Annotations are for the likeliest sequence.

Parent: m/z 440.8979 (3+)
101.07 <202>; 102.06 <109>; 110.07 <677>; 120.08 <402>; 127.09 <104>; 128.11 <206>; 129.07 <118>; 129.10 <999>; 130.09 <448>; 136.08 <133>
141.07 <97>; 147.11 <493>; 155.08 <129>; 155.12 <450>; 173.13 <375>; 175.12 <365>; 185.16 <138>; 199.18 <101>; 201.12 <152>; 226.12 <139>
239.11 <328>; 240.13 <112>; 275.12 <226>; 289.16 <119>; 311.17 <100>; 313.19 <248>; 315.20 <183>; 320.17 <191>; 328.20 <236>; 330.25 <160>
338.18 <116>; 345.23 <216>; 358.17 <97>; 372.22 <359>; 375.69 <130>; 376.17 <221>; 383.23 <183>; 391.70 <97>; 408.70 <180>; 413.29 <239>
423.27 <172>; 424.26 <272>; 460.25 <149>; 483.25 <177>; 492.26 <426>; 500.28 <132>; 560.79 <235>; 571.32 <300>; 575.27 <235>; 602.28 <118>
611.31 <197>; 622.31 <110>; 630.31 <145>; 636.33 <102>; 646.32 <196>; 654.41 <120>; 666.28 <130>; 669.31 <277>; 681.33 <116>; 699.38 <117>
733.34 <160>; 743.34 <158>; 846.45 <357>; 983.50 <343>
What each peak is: 147.11 y1; 315.20 y3; 372.22 y4; 500.28 y5; 571.32 y6; 699.38 y7; 846.45 y8; 983.50 y9; 492.26 y9^2; 560.79 y10^2; 611.31 y11^2; 201.12 b2; 338.18 b3; 622.31 b5; 375.69 b6^2; 129.10 y1-H2O; 130.09 y1-NH3; 483.25 y5-NH3; 320.17 b3-H2O; 733.34 b6-NH3; 173.13 a2; 127.09 int(GP-CO); 155.08 int(GP); 226.12 int(GPA); 239.11 int(TH); 275.12 int(HH); 376.17 int(THH); 101.07 imm Q; 110.07 imm H; 120.08 imm F
What it could be:
* VTHHFQAQGPAK - 99%
Modified residues: none
Molecular formula: C59H89N19O16
Calculated monoisotopic mass: 1319.6735 Da
Precursor mass error: -1.2 ppm
Share of listed intensity explained: 59%
Cleavages seen: 10 of 11
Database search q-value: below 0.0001
Measured neutral mass: 1319.672 Da
Residues whose order the peaks leave open: P10-A11

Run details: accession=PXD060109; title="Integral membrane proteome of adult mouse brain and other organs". The biological material was derived from Mus musculus. Experimental condition: genotype: wild type; material: spleen; extract: integral membrane fraction (carbonate-extracted); time: adult. The digestion used trypsin.